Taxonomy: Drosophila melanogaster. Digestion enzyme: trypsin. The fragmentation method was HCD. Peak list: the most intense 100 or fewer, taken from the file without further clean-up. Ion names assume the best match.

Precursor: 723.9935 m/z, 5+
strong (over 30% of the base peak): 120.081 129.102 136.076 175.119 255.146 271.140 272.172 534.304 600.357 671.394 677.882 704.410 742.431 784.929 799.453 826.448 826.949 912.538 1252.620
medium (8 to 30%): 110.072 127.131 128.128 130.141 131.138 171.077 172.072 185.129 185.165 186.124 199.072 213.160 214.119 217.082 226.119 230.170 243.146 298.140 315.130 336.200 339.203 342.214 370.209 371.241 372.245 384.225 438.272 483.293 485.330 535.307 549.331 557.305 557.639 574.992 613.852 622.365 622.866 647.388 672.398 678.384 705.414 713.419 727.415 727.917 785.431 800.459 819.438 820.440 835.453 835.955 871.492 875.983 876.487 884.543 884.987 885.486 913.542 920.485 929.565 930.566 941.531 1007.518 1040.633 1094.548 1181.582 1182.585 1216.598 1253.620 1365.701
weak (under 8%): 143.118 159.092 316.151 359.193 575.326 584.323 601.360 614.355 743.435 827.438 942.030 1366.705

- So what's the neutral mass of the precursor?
  3614.931 Da, which is the difference m/z − 1.00728 multiplied by 5.

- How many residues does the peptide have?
  34 residues in total.

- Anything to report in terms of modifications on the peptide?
  Yes, as follows: a TMT 6/10/11-plex tag on K9.

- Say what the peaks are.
  175.12 is y1 | 272.17 is y2 | 371.24 is y3 | 186.12 is y3 2+ | 534.30 is y4 | 647.39 is y5 | 704.41 is y6 | 819.44 is y7 | 920.49 is y8 | 1007.52 is y9 | 1094.55 is y10 | 1181.58 is y11 | 1252.62 is y12 | 1365.70 is y13 | 1040.63 is b9 | 549.33 is b10 2+ | 613.85 is b11 2+ | 677.88 is b12 2+ | 727.42 is b13 2+ | 784.93 is b14 2+ | 835.45 is b15 2+ | 884.99 is b16 2+ | 941.53 is b17 2+ | 255.15 is y2-NH3 | 826.45 is b15-H2O 2+ | 875.98 is b16-H2O 2+ | 172.07 is internal-GN | 185.13 is internal-AL | 185.17 is internal-VI-CO | 199.07 is internal-DT-H2O | 213.16 is internal-VI | 214.12 is internal-NV | 217.08 is internal-DT | 271.14 is internal-VGN | 298.14 is internal-VDT-H2O | 315.13 is internal-GEQ | 316.15 is internal-VDT | 359.19 is internal-IASS | 370.21 is internal-VGNV | 384.23 is internal-IVGN | 136.08 is immonium Y | 230.17 is cleaved tag | 127.13 is reporter | 128.13 is reporter | 130.14 is reporter | 131.14 is reporter | 372.25 is y3 isotope | 535.31 is y4 isotope | 614.36 is b11 2+ isotope | 678.38 is b12 2+ isotope | 705.41 is y6 isotope | 727.92 is b13 2+ isotope | 785.43 is b14 2+ isotope | 820.44 is y7 isotope | 826.95 is b15-H2O 2+ isotope | 835.96 is b15 2+ isotope | 876.49 is b16-H2O 2+ isotope | 885.49 is b16 2+ isotope | 942.03 is b17 2+ isotope | 1182.59 is y11 isotope | 1253.62 is y12 isotope | 1366.71 is y13 isotope

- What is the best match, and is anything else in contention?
  AALDAAGLK(+229.16)GEQVDTVIVGNVIASSSTDGIYVPR
Confidence in the match: 99%
Alternative assignments: n/a

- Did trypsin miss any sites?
  The enzyme failed to cut after K9, giving a count of 1.